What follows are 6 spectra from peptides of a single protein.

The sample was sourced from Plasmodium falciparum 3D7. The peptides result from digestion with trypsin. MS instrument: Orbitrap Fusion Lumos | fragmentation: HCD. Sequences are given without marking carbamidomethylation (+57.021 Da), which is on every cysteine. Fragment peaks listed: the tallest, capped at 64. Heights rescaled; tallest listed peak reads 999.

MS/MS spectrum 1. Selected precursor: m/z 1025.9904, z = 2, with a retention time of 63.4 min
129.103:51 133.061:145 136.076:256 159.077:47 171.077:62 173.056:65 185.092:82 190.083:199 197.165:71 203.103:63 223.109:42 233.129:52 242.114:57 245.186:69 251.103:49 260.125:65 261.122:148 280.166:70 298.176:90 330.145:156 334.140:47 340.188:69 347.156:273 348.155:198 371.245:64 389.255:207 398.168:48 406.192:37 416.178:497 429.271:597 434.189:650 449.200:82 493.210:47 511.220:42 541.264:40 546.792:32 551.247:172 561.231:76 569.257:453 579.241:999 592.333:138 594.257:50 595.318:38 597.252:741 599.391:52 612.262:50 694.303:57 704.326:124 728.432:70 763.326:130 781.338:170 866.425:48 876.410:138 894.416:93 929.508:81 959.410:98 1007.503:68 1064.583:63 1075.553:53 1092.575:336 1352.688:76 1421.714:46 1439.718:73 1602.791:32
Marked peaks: {"y1": 133.061, "y2": 190.083, "y3": 261.122, "y4": 348.155, "y5": 449.200, "y6": 612.262, "y9": 959.410, "b3": 389.255, "b5": 599.391, "b6": 728.432, "b8": 929.508, "b9": 1092.575, "b9(2+)": 546.792, "b10(2+)": 595.318, "b11": 1352.688, "b12": 1439.718, "b13": 1602.791, "y2-NH3": 173.056, "y4-H2O": 330.145, "y6-H2O": 594.257, "b3-H2O": 371.245, "b9-NH3": 1075.553, "b12-H2O": 1421.714, "a9": 1064.583, "int TSA-H2O": 242.114, "int TSA": 260.125, "int PLE": 340.188, "int YPYS": 511.220, "int PLESN": 541.264, "int PLESNY": 704.326, "Imm-Y": 136.076}
Putative IDs: {"KFLPLESNYPYSYTSAGN": 0.99}

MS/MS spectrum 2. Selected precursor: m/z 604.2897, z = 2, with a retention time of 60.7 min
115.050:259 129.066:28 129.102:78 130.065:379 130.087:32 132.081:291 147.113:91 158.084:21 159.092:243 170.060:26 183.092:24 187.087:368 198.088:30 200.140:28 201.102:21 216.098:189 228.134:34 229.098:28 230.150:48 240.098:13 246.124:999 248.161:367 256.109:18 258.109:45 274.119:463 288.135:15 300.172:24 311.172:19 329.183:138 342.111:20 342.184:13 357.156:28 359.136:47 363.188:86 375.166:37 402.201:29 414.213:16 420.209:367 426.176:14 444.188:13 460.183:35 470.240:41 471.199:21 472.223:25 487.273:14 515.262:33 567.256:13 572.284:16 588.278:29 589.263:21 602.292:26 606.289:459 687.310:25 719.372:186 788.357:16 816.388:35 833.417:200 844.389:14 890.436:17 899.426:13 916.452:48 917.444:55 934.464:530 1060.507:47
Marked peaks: {"y1": 147.113, "y2": 248.161, "y3": 363.188, "y4": 420.209, "y5": 606.289, "y6": 719.372, "y7": 833.417, "y8": 934.464, "b2": 274.119, "b3": 375.166, "b5": 602.292, "y1-H2O": 129.102, "y1-NH3": 130.087, "y2-H2O": 230.150, "y4-H2O": 402.201, "y5-H2O": 588.278, "y5-NH3": 589.263, "y7-NH3": 816.388, "y8-H2O": 916.452, "y8-NH3": 917.444, "b2-H2O": 256.109, "b3-H2O": 357.156, "b4-H2O": 471.199, "a2": 246.124, "int TN-H2O": 198.088, "int NL-CO": 200.140, "int TN": 216.098, "int NL": 228.134, "int WT": 288.135, "int LW": 300.172, "int TNL-H2O": 311.172, "int TNL": 329.183, "int WGD": 359.136, "int NLW": 414.213, "int WGDT": 460.183, "int LWGD": 472.223, "int WTNL": 515.262, "Imm-W": 159.092}
Putative IDs: {"SWTNLWGDTK": 0.99}

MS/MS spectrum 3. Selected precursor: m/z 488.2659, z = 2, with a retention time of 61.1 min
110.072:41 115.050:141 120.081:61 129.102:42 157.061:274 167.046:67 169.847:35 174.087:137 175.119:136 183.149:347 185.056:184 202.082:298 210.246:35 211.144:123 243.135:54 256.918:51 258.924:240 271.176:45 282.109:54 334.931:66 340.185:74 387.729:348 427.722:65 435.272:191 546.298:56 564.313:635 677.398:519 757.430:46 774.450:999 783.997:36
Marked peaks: {"y1": 175.119, "y3": 435.272, "y4": 564.313, "y5": 677.398, "y6": 774.450, "y6(2+)": 387.729, "b2": 202.082, "y2-NH3": 271.176, "y4-H2O": 546.298, "y6-NH3": 757.430, "b2-NH3": 185.056, "b3-NH3": 282.109, "a2": 174.087, "int PL-CO": 183.149, "int PL": 211.144, "int LE": 243.135, "int PLE": 340.185, "Imm-F": 120.081}
Putative IDs: {"SNPLEFLR": 0.99}

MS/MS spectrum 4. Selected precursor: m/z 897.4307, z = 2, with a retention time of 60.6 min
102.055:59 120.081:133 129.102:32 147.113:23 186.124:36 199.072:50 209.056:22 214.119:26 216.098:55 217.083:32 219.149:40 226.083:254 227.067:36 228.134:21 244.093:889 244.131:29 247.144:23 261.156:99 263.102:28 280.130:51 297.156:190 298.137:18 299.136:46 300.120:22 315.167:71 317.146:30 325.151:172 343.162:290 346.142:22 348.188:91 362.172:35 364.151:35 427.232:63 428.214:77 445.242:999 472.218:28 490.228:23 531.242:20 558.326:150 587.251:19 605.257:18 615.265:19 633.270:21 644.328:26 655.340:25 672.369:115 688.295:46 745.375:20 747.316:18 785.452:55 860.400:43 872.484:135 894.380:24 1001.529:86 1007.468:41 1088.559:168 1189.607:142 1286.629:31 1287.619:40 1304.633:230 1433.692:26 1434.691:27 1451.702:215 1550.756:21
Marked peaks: {"y1": 147.113, "y2": 261.156, "y3": 348.188, "y4": 445.242, "y5": 558.326, "y6": 672.369, "y7": 785.452, "y8": 872.484, "y9": 1001.529, "y10": 1088.559, "y11": 1189.607, "y12": 1304.633, "y13": 1451.702, "b2": 244.093, "b3": 343.162, "b4": 490.228, "b5": 605.257, "y1-H2O": 129.102, "y2-NH3": 244.131, "y4-H2O": 427.232, "y4-NH3": 428.214, "y6-NH3": 655.340, "y12-H2O": 1286.629, "y12-NH3": 1287.619, "y13-H2O": 1433.692, "b2-H2O": 226.083, "b2-NH3": 227.067, "b3-H2O": 325.151, "b4-H2O": 472.218, "b5-H2O": 587.251, "b6-H2O": 688.295, "a1": 102.055, "a2": 216.098, "a3": 315.167, "int NV-CO": 186.124, "int DT-H2O": 199.072, "int NV": 214.119, "int DT": 217.083, "int VF-CO": 219.149, "int LN": 228.134, "int VF": 247.144, "int FD": 263.102, "int PSN": 299.136, "int FDT-H2O": 346.142, "int VFD": 362.172, "int FDT": 364.151, "Imm-F": 120.081, "y13-H2O iso1": 1434.691}
Putative IDs: {"ENVFDTSESLNLPSNK": 0.99}

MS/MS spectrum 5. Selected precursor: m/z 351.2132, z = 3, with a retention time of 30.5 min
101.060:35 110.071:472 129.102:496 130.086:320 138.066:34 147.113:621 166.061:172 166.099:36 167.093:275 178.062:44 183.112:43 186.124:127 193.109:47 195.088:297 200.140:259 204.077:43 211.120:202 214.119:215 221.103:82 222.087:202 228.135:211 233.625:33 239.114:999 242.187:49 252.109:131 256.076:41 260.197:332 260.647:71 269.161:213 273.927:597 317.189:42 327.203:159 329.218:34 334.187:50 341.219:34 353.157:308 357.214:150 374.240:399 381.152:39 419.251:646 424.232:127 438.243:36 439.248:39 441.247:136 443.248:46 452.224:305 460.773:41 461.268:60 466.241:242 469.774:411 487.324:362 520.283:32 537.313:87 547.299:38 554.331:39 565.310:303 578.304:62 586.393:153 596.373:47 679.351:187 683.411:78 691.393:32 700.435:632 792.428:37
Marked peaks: {"y1": 147.113, "y2": 260.197, "y3": 374.240, "y4": 487.324, "y5": 586.393, "y6": 700.435, "y7(2+)": 419.251, "y8(2+)": 469.774, "b4": 466.241, "b4(2+)": 233.625, "b5": 565.310, "y1-H2O": 129.102, "y1-NH3": 130.086, "y2-H2O": 242.187, "y3-NH3": 357.214, "y6-NH3": 683.411, "y8-H2O(2+)": 460.773, "b3-H2O": 334.187, "b5-H2O": 547.299, "a4": 438.243, "a5": 537.313, "int NV-CO": 186.124, "int LN-CO": 200.140, "int TH-CO": 211.120, "int NV": 214.119, "int TH-H2O": 221.103, "int LN": 228.135, "int TH": 239.114, "int HN": 252.109, "int NVL": 327.203, "int LNL": 341.219, "int THN": 353.157, "int NVLN": 441.247, "int THNV": 452.224, "Imm-H": 110.071}
Putative IDs: {"ITHNVLNLK": 0.99}

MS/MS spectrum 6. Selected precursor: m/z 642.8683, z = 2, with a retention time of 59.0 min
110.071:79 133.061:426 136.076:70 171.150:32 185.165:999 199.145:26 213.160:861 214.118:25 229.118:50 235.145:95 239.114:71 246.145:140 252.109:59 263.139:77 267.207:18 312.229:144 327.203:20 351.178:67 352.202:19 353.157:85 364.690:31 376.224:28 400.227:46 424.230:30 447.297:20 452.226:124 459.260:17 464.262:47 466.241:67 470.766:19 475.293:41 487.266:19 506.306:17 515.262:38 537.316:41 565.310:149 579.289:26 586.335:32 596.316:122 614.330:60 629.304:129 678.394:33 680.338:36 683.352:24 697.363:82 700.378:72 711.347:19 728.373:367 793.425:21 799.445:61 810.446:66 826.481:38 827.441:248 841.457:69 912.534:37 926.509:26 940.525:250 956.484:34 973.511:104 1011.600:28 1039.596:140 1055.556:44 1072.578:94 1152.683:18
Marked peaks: {"y1": 133.061, "y2": 246.145, "y4": 459.260, "y5": 596.316, "y6": 697.363, "y7": 810.446, "y8": 973.511, "y9": 1072.578, "b2": 213.160, "b3": 312.229, "b4": 475.293, "b7": 826.481, "b8": 940.525, "b8(2+)": 470.766, "b9": 1039.596, "b10": 1152.683, "y2-NH3": 229.118, "y3-H2O": 327.203, "y5-NH3": 579.289, "y6-NH3": 680.338, "y7-NH3": 793.425, "y8-NH3": 956.484, "y9-NH3": 1055.556, "a2": 185.165, "a4": 447.297, "a8": 912.534, "a9": 1011.600, "int VV-CO": 171.150, "int VV": 199.145, "int NV": 214.118, "int VY-CO": 235.145, "int TH": 239.114, "int HN": 252.109, "int VY": 263.139, "int HNV": 351.178, "int THN": 353.157, "int VYI": 376.224, "int THNV": 452.226, "int HNVL": 464.262, "int ITHN": 466.241, "int YITH": 515.262, "Imm-H": 110.071, "Imm-Y": 136.076}
Putative IDs: {"LVVYITHNVLN": 0.99}

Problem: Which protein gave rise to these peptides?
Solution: Serine-repeat antigen protein 6 (SERA6, Q9TY96).

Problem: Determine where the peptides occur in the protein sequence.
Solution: ENVFDTSESLNLPSNK (51-66), LVVYITHNVLN (245-255), ITHNVLNLK (249-257), SNPLEFLR (688-695), KFLPLESNYPYSYTSAGN (701-718), SWTNLWGDTK (726-735).

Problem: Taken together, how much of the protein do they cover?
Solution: They cover 6% of the protein, 65 of its 1031 residues.